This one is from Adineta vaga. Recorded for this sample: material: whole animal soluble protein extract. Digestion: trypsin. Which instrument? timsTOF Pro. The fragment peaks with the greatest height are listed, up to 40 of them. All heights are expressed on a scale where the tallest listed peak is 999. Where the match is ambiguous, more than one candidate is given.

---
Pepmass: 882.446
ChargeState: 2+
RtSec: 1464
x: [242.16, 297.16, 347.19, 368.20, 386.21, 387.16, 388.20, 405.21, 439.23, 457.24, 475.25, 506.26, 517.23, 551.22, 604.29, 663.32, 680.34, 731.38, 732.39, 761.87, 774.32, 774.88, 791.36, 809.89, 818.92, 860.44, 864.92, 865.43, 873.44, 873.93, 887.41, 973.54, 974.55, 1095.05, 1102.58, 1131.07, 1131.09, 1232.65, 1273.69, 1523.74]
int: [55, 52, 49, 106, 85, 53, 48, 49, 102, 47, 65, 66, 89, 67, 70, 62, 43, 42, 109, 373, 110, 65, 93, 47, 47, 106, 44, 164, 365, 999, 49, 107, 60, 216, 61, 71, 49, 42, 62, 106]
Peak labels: 347.19 [y3 +EAK], 475.25 [y4 +Q], 604.29 [y5 +E], 732.39 [y6 +K], 860.44 [y7 +Q], 973.54 [y8 +L], 1102.58 [y9 +E], 680.34 [y11^2+ +EQ], 761.87 [y12^2+ +Y], 405.21 [b3 +QIY], 791.36 [b6 +EQE], 457.24 [y4-H2O], 809.89 [y13-NH3^2+], 517.23 [b4-NH3], 774.32 [b6-NH3], 887.41 [b7-NH3], 873.44 [precursor-H2O^2+], 873.93 [precursor-NH3^2+], 368.20 [QKE-H2O internal], 386.21 [QKE internal]
Peptide call: QIYEQELQKEQEAK, probability 99%
Share of listed intensity explained: 67%
Backbone bonds with an ion: 9 of 13
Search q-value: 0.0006
Precursor neutral mass: 1762.877 Da
Residues whose order the peaks leave open: Q1-I2, E4-Q5, E12-K14